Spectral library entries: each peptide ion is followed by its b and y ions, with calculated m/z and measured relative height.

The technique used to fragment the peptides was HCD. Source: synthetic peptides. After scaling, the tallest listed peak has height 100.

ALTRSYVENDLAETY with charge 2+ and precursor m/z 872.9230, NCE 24
182.081	32	y1
185.128	5	b2
283.129	100	y2
286.176	1	b3
412.171	17	y3
442.277	5	b4
460.745	1	b8++
483.209	9	y4
517.767	2	b9++
529.309	3	b5
575.280	59	b10++
596.293	4	y5
631.822	38	b11++
667.341	42	b12++
692.373	13	b6
711.320	1	y6
731.862	28	b13++
780.862	1	y13++
782.386	34	b14++
791.441	38	b7
825.362	2	y7
920.484	19	b8
954.405	3	y8
1034.526	11	b9
1053.474	1	y9
1149.553	36	b10
1262.638	46	b11
1333.675	47	b12
1459.670	1	y12
1462.717	47	b13
1560.718	1	y13
1563.765	1	b14

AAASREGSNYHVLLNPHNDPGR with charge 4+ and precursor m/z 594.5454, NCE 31
143.081	6	b2
175.119	7	y1
214.119	1	b3
329.193	100	y3
348.165	6	y6++
382.176	1	b11+++
396.691	21	y7++
444.220	6	y4
453.712	5	y8++
456.909	14	y12+++
457.252	10	b5
504.231	2	b10++
510.254	7	y9++
511.264	3	y13+++
558.263	31	y5
566.797	15	y10++
572.760	40	b11++
586.294	10	b6
597.296	24	y16+++
606.640	6	b17+++
616.331	17	y11++
622.294	24	b12++
640.310	2	y17+++
643.316	2	b7
644.654	7	b18+++
678.836	16	b13++
682.996	53	b19+++
684.860	9	y12++
695.322	7	y6
721.354	4	y19+++
730.348	3	b8
734.354	2	b21+++
735.378	11	b14++
745.033	5	y20+++
768.712	2	y21+++
792.400	36	b15++
840.926	2	b16++
844.391	11	b9
906.418	4	y8
1007.454	18	b10

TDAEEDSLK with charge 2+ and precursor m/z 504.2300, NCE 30
147.113	20	y1
217.082	67	b2
260.197	15	y2
288.119	7	b3
347.229	11	y3
462.256	11	y4
591.298	35	y5
720.341	33	y6
791.378	100	y7
906.405	34	y8

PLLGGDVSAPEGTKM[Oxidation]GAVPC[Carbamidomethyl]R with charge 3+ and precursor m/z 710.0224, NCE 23
211.144	58	b2
324.228	26	b3
381.250	5	b4
403.686	3	y7++
432.202	12	y3
438.271	3	b5
467.733	3	y8++
518.257	1	y9++
531.271	3	y4
546.768	7	y10++
553.298	8	b6
602.308	1	y5
652.366	8	b7
659.329	6	y6
659.816	17	y12++
695.334	12	y13++
735.369	1	b15++
738.850	24	y14++
788.385	17	y15++
799.398	1	b17++
806.365	8	y7
810.436	6	b9
845.898	8	y16++
848.932	4	b18++
874.409	20	y17++
902.919	81	y18++
959.461	100	y19++
1016.004	8	y20++
1036.531	3	b11
1194.600	1	b13
1318.624	2	y12

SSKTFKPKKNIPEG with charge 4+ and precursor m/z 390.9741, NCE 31
175.071	51	b2
205.082	12	y2
227.131	4	b6+++
302.135	85	y3
303.166	24	b3
340.192	17	b6++
382.893	12	b10+++
388.719	7	b7++
404.214	46	b4
420.587	95	b11+++
441.756	13	y8++
452.766	6	b8++
452.938	100	b12+++
491.952	9	y13+++
495.952	30	b13+++
505.803	7	y9++
516.814	8	b9++
551.282	35	b5
573.835	59	b10++
579.338	12	y10++
629.861	32	y11++
630.377	96	b11++
679.377	19	b6

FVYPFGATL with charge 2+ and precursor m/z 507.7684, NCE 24
132.102	100	y1
233.150	97	y2
247.144	62	b2
410.207	20	b3
508.277	100	y5
605.329	25	y6
768.393	26	y7
782.387	59	b7
883.435	34	b8

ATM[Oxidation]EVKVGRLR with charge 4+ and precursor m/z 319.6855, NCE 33
173.092	4	b2
175.119	39	y1
251.166	13	y4++
276.524	2	y7+++
288.203	11	y2
300.701	46	y5++
364.748	88	y6++
368.550	2	y9+++
414.282	90	y7++
478.804	100	y8++
501.326	18	y4
552.321	9	y9++
600.394	24	y5
728.489	10	y6
827.557	2	y7

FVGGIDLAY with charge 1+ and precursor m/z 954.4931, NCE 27
182.081	2	y1
247.144	22	b2
253.118	10	y2
304.166	10	b3
361.187	46	b4
366.202	5	y3
474.271	35	b5
481.229	3	y4
589.298	100	b6
594.313	3	y5
651.335	1	y6
702.382	46	b7
708.356	12	y7
773.419	38	b8
807.425	2	y8

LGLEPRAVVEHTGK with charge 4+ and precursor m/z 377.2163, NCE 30
147.113	9	y1
171.113	24	b2
204.134	11	y2
221.624	3	y4++
284.197	1	b3
286.145	1	y5++
305.182	23	y3
335.680	2	y6++
365.209	7	y10+++
442.241	11	y4
445.917	1	y12+++
464.925	1	y13+++
498.783	1	y9++
547.309	100	y10++
571.283	8	y5
611.831	33	y11++
666.393	1	b6
668.373	1	y12++
670.352	6	y6
769.420	1	y7
836.499	1	b8
840.457	2	y8

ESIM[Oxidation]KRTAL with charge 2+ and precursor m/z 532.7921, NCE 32
132.102	13	y1
203.139	9	y2
217.082	40	b2
294.695	2	y5++
304.187	3	y3
330.166	11	b3
368.213	37	y6++
381.202	2	b6++
424.755	57	y7++
431.726	5	b7++
460.288	58	y4
467.245	51	b8++
468.271	77	y8++
477.201	4	b4
588.383	100	y5
735.418	96	y6
761.397	6	b6
848.502	27	y7
933.482	6	b8
935.534	6	y8

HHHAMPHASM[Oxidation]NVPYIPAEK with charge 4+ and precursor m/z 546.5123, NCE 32
147.113	4	y1
206.596	2	b3++
222.626	2	y4++
242.114	9	b4++
275.125	35	b2
276.155	8	y2
307.634	5	b5++
336.152	8	b9+++
347.193	5	y3
356.161	3	b6++
385.164	25	b10+++
409.226	22	y7++
412.184	6	b3
423.178	18	b11+++
424.690	10	b7++
444.245	100	y4
456.201	4	b12+++
460.209	4	b8++
483.221	9	b4
503.725	9	b9++
557.329	14	y5
577.243	27	b10++
614.262	9	b5
634.264	82	b11++
683.798	10	b12++
720.393	10	y6
732.325	2	b13++
813.856	3	b14++
817.445	95	y7
848.373	4	b7
919.410	1	b8

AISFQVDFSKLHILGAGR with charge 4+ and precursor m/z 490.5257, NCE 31
175.119	9	y1
185.128	41	b2
272.160	5	b3
360.199	39	y4
362.217	11	y7++
473.283	51	y5
482.806	10	y9++
514.291	11	y14+++
526.322	17	y10++
563.314	26	y15+++
586.367	20	y6
592.325	33	y16+++
599.856	35	y11++
657.370	100	y12++
706.904	92	y13++
723.426	31	y7
770.933	42	y14++
836.510	14	y8
844.468	11	y15++